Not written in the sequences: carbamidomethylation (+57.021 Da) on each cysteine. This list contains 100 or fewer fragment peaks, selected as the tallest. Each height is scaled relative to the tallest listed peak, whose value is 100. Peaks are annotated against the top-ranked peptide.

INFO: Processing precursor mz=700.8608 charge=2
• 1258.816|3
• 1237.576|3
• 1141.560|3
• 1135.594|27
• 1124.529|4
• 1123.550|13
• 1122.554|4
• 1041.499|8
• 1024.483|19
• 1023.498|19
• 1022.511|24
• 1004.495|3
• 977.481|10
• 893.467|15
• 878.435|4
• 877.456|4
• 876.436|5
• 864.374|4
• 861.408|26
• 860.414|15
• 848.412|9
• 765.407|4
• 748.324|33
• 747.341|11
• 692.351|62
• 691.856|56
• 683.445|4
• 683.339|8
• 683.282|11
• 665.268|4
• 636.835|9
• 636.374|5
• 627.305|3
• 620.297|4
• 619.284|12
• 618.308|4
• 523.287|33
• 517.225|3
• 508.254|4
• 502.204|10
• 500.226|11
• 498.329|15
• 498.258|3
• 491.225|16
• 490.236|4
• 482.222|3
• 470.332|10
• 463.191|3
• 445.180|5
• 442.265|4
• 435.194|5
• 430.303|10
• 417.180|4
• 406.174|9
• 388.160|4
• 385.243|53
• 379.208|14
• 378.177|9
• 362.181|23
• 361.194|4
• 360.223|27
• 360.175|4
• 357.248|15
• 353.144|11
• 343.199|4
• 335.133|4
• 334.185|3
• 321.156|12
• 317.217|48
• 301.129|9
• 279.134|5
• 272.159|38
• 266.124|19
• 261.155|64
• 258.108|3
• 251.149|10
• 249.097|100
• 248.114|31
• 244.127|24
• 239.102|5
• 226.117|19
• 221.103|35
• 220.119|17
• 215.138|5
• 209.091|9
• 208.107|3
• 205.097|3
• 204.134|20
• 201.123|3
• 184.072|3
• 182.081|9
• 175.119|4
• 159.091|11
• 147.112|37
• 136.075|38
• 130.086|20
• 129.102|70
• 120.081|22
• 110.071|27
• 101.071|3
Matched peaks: 147.112 y1 +K | 261.155 y2 +N | 360.223 y3 +V | 523.287 y4 +Y | 636.374 y5 +I | 765.407 y6 +E | 893.467 y7 +Q | 1022.511 y8 +E | 1135.594 y9 +L | 636.835 y10 2+ +H | 266.124 b2 +QH | 379.208 b3 +L | 508.254 b4 +E | 878.435 b7 +QEI | 1041.499 b8 +Y | 129.102 y1-H2O | 130.086 y1-NH3 | 244.127 y2-NH3 | 343.199 y3-NH3 | 876.436 y7-NH3 | 1004.495 y8-H2O | 248.114 b2-H2O | 249.097 b2-NH3 | 361.194 b3-H2O | 362.181 b3-NH3 | 490.236 b4-H2O | 491.225 b4-NH3 | 619.284 b5-NH3 | 747.341 b6-H2O | 748.324 b6-NH3 | 860.414 b7-H2O | 861.408 b7-NH3 | 1023.498 b8-H2O | 1122.554 b9-H2O | 1123.550 b9-NH3 | 1237.576 b10-NH3 | 101.071 a1 | 691.856 precursor-H2O 2+ | 692.351 precursor-NH3 2+ | 251.149 int. HL | 258.108 int. EQ | 110.071 immonium H | 136.075 immonium Y
Candidate peptides: {"QHLEQEIYVNK": "almost certain"}
Calculated mass: 1399.7096 Da; Mass error: -1.8 ppm; Cleavages seen: 10 of 10; Neutral mass: 1399.707 Da; Order not fixed by the main ion series: none

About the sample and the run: The sample is from Homo sapiens. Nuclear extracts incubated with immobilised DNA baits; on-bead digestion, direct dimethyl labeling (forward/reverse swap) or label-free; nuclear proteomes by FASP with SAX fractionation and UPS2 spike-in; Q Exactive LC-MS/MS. Experimental condition: strain: K562; treatment: none (nuclear proteome); extract: nuclear extract, FASP digest; method: label-free, SAX fractionation; fraction: SAX pH 8. For digestion, trypsin was used. Acquired with HCD fragmentation.